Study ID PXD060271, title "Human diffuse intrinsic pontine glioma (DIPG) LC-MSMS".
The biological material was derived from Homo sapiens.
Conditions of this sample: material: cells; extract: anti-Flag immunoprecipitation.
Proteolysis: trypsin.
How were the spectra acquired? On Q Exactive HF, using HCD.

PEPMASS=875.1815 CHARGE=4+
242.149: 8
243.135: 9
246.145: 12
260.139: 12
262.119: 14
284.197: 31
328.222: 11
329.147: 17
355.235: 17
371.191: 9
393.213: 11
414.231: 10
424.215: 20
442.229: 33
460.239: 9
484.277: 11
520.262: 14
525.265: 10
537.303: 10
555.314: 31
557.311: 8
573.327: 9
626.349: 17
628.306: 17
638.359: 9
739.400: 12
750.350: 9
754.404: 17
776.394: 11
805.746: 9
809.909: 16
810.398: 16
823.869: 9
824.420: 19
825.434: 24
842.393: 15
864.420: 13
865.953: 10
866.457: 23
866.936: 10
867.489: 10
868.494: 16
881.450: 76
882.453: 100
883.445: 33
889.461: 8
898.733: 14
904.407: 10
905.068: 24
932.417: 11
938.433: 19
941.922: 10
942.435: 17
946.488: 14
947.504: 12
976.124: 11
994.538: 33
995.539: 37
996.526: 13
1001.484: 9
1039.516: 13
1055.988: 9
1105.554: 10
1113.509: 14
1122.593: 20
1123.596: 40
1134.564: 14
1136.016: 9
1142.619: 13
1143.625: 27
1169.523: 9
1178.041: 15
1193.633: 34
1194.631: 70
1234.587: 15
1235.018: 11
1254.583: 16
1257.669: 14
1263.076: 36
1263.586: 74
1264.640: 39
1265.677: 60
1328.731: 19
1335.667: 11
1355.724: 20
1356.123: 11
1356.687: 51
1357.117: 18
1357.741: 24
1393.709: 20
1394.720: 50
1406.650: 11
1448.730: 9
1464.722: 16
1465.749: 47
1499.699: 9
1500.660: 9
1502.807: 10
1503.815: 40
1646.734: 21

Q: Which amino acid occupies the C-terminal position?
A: Lysine, written K.

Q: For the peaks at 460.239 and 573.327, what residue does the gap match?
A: gap=113.088; residue=leucine or isoleucine (L/I); residue mass=113.084

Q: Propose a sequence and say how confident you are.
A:
1) SSATLLLTWGLEDVEHVFSEEDYHTLTNYK	99%

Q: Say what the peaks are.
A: 328.222 -> internal TLL | 329.147 -> b4-H2O | 424.215 -> y3 | 442.229 -> b5-H2O | 460.239 -> b5 | 520.262 -> y8++ | 525.265 -> y4 | 555.314 -> b6-H2O | 573.327 -> b6 | 638.359 -> y5 | 739.400 -> y6 | 750.350 -> y12++ | 823.869 -> y13++ | 842.393 -> y21+++ | 904.407 -> y22+++ | 941.922 -> y15++ | 1039.516 -> y8 | 1055.988 -> y17++ | 1113.509 -> y18++ | 1143.625 -> b11 | 1169.523 -> y19-NH3++ | 1178.041 -> y19++ | 1234.587 -> y20++ | 1254.583 -> y21-NH3++ | 1263.076 -> y21++ | 1263.586 -> y21++ 13C | 1356.123 -> y22++ | 1406.650 -> y23++ | 1646.734 -> y13